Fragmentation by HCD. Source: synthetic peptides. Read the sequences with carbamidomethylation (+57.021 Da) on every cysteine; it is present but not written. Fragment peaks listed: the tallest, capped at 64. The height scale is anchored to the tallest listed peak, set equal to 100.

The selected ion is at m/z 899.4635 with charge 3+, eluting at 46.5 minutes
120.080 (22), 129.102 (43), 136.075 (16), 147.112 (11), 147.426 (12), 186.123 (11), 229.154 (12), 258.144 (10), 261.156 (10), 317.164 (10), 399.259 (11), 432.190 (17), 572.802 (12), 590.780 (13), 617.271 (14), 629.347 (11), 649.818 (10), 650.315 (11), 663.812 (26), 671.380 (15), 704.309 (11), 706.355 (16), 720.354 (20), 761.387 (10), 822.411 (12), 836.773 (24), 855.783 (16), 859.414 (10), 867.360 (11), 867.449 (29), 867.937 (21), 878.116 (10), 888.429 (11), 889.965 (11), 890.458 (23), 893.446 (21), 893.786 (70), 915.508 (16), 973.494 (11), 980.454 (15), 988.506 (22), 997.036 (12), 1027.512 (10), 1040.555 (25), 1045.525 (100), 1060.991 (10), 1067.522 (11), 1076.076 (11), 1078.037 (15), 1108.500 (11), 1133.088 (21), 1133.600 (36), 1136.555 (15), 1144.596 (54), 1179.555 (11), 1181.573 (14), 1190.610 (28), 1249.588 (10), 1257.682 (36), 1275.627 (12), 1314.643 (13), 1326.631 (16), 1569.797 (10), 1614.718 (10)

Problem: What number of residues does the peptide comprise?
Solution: Residue count: 25.

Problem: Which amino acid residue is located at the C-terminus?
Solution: Lysine, symbol K.

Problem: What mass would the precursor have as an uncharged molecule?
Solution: Evaluating 3 × (m/z − 1.00728) gives 2695.369 Da.

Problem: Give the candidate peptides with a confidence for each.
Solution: MGKDNASYLQAFILVGSSDRPGLEK
Confidence: firm
Other possibilities: none found

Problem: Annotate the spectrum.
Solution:
147.112 y1
988.506 y9
1045.525 y10
1144.596 y11
572.802 y11++
1257.682 y12
629.347 y12++
915.508 y17++
997.036 y18++
1040.555 y19++
1076.076 y20++
1133.088 y21++
1190.610 y22++
836.773 y23+++
855.783 y24+++
317.164 b3
432.190 b4
617.271 b6
704.309 b7
867.360 b8
980.454 b9
1108.500 b10
1179.555 b11
1326.631 b12
663.812 b12++
720.354 b13++
1275.627 b24++
129.102 y1-H2O
258.144 y2-H2O
1027.512 y10-H2O
893.446 parent-H2O+++
893.786 parent-NH3+++
186.123 int(GK)
120.080 Imm-F
136.075 Imm-Y